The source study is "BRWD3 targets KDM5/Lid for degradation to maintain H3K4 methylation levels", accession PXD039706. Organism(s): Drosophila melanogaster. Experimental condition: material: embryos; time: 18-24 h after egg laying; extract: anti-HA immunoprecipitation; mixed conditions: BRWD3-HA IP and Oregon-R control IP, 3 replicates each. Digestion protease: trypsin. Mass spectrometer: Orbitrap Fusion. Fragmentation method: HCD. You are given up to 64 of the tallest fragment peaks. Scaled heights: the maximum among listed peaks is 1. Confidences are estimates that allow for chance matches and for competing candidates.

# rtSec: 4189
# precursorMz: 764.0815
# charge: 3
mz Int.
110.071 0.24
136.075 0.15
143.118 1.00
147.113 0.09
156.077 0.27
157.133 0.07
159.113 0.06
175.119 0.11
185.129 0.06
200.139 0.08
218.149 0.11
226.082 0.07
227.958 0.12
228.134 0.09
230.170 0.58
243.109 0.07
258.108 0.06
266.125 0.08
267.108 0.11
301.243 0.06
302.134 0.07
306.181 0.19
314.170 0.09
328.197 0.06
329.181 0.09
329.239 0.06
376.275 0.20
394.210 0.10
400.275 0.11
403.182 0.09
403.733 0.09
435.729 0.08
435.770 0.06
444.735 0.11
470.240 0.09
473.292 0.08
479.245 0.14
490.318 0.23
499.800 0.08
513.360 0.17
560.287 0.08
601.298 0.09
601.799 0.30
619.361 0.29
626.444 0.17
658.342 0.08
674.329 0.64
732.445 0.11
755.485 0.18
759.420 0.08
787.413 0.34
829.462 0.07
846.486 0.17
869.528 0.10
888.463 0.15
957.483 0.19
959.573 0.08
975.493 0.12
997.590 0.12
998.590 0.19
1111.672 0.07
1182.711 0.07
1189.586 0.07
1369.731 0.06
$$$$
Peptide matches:
1. [TMT6plex]-DASGNITSVDAALNLENK[TMT6plex]: 99%
Modified residues: a TMT 6/10/11-plex tag on the N-terminus and a TMT 6/10/11-plex tag on K18 | Formula: C91[13C]8H166N24[15N]2O35 | Bond coverage: 12 of 17 | Protein match: Bifunctional glutamate/proline--tRNA ligase (GluProRS, P28668) | Neutral mass: 2289.223 Da | Stretches of unproven order: D1-G4, V9-D10
Fragment ions:
376.275: y1
490.318: y2
619.361: y3
732.445: y4
846.486: y5
959.573: y6
560.287: b4
674.329: b5
787.413: b6
888.463: b7
975.493: b8
1189.586: b10
473.292: y2-NH3
829.462: y5-NH3
957.483: b8-H2O
759.420: a6
258.108: internal-DAA
302.134: internal-SVD
329.181: internal-NIT
403.182: internal-TSVD
230.170: intact tag